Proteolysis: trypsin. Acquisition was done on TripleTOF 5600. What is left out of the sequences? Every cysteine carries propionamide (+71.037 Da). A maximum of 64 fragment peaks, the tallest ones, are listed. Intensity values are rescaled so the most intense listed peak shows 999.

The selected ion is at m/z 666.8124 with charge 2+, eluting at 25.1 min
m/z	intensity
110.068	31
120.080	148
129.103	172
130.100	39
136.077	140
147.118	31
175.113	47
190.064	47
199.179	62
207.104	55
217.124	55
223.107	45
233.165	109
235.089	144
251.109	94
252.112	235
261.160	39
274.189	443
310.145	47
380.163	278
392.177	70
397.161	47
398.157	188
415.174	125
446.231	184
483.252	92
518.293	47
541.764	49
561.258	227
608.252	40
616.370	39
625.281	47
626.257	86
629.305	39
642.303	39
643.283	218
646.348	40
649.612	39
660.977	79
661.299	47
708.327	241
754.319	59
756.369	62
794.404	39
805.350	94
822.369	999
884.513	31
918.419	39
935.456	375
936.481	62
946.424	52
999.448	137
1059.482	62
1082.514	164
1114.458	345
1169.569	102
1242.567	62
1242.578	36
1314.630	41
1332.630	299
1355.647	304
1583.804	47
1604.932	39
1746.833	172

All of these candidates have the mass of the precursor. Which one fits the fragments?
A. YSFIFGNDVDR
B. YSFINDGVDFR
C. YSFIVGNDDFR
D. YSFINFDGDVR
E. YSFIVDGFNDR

D, which is YSFINFDGDVR.

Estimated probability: 99%
Explained peaks: 822.369 y7, 274.189 y2, 935.456 y8, 380.163 b3-H2O, 708.327 y6, 561.258 y5, 446.231 y4, 1082.514 y9, 120.080 Imm-F, 136.077 Imm-Y, 233.165 int FI-CO, 1169.569 y10, 805.350 y7-NH3, 541.764 y9++, 223.107 a2, 261.160 int FI, 918.419 y8-NH3